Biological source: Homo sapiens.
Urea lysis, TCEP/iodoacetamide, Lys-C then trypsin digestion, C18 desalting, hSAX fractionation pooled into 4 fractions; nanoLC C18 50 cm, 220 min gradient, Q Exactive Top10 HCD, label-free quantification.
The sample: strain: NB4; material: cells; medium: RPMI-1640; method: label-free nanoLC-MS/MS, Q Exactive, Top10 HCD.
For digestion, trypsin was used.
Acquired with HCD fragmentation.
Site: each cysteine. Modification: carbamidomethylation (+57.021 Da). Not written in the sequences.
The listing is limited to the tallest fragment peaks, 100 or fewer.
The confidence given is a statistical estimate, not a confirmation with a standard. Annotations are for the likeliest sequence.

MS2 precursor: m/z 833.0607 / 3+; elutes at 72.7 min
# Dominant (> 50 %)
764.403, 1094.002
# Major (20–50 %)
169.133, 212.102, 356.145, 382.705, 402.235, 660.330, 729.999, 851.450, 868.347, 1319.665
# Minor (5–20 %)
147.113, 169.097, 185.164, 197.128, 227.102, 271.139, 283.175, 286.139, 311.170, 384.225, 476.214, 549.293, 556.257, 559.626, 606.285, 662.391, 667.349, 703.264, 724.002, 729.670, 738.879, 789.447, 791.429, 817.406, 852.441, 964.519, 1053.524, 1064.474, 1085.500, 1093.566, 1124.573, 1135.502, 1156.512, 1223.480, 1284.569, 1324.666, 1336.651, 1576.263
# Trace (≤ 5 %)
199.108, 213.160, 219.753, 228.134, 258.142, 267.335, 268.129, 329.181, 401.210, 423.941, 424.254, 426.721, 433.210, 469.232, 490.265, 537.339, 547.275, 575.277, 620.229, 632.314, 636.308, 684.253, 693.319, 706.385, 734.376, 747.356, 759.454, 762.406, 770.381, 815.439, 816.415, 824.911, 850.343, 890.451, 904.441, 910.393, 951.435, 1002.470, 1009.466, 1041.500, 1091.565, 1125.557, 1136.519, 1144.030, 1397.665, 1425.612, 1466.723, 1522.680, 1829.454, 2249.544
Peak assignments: y1+ +K (147.113) | y6+ (667.349) | y7+ +P (764.403) | y7++ (382.705) | y9+ +LS (964.519) | y10+ +E (1093.566) | y12+ +PE (1319.665) | y12++ (660.330) | y13+ +F (1466.723) | y17++ (951.435) | y20++ +PST (1094.002) | y20+++ (729.670) | b2+ +[Carbamyl]-AP (212.102) | b3+ +V (311.170) | y3-NH3+ (329.181) | y20-NH3++ (1085.500) | a3+ (283.175) | internal-PV-CO (169.133) | internal-PV (197.128) | internal-PE-CO (199.108) | internal-PE (227.102) | internal-PST-H2O (268.129) | internal-PST (286.139) | internal-PEE (356.145) | internal-STFP (433.210) | internal-PEELS (556.257) | internal-PSTCSS (620.229) | y20+++ iso1 (729.999)
Top candidate: [Carbamyl]-APVPSTCSSTFPEELSPPSHQAK
Assignment confidence: 99%
Next best: n/a
Formula: C107H165N29O38S; Monoisotopic mass: 2496.1591 Da; Intensity explained: 51%; Backbone bonds with an ion: 10 of 22; Source protein: Nuclear mitotic apparatus protein 1 (NUMA1, Q14980); Protein positions: 154-176; Neutral mass: 2496.160 Da